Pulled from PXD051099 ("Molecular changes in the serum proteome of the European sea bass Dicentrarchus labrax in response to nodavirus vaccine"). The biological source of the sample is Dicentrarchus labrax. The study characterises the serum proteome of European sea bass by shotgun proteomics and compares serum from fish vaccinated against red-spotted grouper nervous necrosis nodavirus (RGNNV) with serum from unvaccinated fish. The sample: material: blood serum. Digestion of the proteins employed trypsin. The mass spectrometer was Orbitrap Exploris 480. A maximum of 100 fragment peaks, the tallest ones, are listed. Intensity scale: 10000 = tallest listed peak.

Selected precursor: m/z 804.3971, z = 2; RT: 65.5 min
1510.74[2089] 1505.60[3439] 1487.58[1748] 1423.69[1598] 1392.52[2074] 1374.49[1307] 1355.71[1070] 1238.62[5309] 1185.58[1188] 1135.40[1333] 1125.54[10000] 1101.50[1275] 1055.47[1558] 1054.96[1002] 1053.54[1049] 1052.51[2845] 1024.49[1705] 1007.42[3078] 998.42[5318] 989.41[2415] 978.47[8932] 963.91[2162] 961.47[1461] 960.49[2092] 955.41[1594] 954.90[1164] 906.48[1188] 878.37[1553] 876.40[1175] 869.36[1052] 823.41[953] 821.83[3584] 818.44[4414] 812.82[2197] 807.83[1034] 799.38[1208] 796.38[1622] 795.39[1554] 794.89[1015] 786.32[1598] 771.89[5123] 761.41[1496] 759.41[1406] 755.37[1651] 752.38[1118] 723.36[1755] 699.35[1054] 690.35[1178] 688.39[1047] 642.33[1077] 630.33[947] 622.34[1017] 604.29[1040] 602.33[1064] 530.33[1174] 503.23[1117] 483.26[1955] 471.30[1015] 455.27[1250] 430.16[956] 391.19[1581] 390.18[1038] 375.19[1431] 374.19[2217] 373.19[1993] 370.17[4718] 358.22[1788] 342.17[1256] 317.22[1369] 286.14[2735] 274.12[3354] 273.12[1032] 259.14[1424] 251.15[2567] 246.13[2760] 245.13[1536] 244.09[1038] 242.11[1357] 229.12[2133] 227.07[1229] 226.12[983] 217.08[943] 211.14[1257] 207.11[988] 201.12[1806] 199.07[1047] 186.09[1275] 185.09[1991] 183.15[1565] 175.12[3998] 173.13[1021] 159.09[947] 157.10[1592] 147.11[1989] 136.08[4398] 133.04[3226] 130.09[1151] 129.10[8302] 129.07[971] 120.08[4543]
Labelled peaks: 1125.54: y10, 978.47: y9, 1238.62: y11, 370.17: b4, 120.08: F immonium, 818.44: y8, 175.12: y1, 133.04: C(cam) immonium, 1510.74: y14, 185.09: b2, 483.26: b5, 1423.69: y13, 157.10: a2, 391.19: y3, 795.39: precursor-H2O^2, 761.41: y7, 242.11: b3, 342.17: a4, 602.33: a6, 273.12: internal SGQ, 630.33: b6
ID: PSGQLFC[+57.0215]GGSILSER
Match confidence: very high, 99%
Mods: carbamidomethylation on C7; Formula: C68H110N20O23S; Calculated monoisotopic mass: 1606.7773 Da; Share of listed intensity explained: 32%; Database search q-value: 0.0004; From protein: Coagulation factor IX (f9a, A0A8P4GQN2); Location: 287-301; Organism: Dicentrarchus labrax